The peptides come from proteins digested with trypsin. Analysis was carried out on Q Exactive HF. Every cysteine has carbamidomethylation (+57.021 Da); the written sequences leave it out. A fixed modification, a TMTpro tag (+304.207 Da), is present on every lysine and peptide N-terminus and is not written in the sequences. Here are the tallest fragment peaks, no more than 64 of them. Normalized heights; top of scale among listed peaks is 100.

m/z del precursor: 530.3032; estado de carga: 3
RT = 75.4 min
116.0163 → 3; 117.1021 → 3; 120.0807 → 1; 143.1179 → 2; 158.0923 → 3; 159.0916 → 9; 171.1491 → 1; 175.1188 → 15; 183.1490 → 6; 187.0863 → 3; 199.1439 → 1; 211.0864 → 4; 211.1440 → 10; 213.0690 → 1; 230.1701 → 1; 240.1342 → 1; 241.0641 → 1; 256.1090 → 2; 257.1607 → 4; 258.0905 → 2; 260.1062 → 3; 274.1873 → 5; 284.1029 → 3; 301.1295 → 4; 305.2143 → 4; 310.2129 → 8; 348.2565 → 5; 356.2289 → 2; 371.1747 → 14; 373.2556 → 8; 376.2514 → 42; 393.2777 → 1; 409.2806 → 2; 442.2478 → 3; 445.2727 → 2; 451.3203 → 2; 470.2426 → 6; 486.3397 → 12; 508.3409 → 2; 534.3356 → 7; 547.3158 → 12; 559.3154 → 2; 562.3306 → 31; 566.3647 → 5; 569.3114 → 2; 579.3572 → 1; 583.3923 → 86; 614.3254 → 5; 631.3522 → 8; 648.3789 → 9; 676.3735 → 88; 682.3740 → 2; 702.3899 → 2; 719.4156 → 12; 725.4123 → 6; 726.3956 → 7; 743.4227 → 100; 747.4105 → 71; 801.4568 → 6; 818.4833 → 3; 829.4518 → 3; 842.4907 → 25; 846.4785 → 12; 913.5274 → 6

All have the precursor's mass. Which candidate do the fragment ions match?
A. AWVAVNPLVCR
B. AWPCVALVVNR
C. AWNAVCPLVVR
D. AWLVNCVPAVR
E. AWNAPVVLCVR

Pick C, AWNAVCPLVVR.

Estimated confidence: 99%
Peak labels: 175.1188 is y1, 274.1873 is y2, 373.2556 is y3, 486.3397 is y4, 583.3923 is y5, 743.4227 is y6, 842.4907 is y7, 913.5274 is y8, 376.2514 is b1, 562.3306 is b2, 676.3735 is b3, 747.4105 is b4, 846.4785 is b5, 158.0923 is y1-NH3, 257.1607 is y2-NH3, 356.2289 is y3-NH3, 566.3647 is y5-NH3, 726.3956 is y6-NH3, 829.4518 is b5-NH3, 348.2565 is a1, 534.3356 is a2, 648.3789 is a3, 719.4156 is a4, 818.4833 is a5, 171.1491 is int(VV-CO), 183.1490 is int(PL-CO), 199.1439 is int(VV), 211.1440 is int(PL), 258.0905 is int(CP), 260.1062 is int(VC), 301.1295 is int(WN), 310.2129 is int(PLV), 371.1747 is int(CPL), 409.2806 is int(PLVV), 470.2426 is int(VCPL), 159.0916 is immonium W, 305.2143 is intact tag